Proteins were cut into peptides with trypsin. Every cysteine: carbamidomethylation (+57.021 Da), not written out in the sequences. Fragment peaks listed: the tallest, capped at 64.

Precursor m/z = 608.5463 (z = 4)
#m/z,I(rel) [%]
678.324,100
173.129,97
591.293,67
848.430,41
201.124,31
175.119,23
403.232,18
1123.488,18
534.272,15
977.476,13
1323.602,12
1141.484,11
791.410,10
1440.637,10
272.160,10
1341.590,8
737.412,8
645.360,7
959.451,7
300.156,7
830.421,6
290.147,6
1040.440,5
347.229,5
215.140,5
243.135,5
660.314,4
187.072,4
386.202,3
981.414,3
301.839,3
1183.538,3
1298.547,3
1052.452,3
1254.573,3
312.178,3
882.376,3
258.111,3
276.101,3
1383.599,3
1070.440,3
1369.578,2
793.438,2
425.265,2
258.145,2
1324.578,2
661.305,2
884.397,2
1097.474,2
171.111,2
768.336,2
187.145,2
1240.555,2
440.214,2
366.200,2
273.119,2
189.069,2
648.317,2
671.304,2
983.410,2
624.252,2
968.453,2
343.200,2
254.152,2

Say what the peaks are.
y1 +R = 175.119; y2 +D = 290.147; y3 +L = 403.232; y4 +M = 534.272; y5 +G = 591.293; y6 +S = 678.324; y7 +L = 791.410; y8 +G = 848.430; y9 +E = 977.476; b2 +SI = 201.124; b3 +A = 272.160; b4 +A = 343.200; b9 = 968.453; b11 +NT = 1183.538; b12 +G = 1240.555; b13++ +T = 671.304; y2-NH3 = 273.119; y3-NH3 = 386.202; y6-H2O = 660.314; y6-NH3 = 661.305; y8-H2O = 830.421; b3-H2O = 254.152; b5-H2O = 440.214; b13-H2O = 1323.602; b13-NH3 = 1324.578; a2 = 173.129; internal-GL = 171.111; internal-AD = 187.072; internal-TL-CO = 187.145; internal-GM = 189.069; internal-TL = 215.140; internal-EL = 243.135; internal-AAD = 258.111; internal-GLS = 258.145; internal-SGM = 276.101; internal-LEG = 300.156

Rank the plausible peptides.
SIAADELMHNTGTLEGLSGMLDR
Conf.: 0.99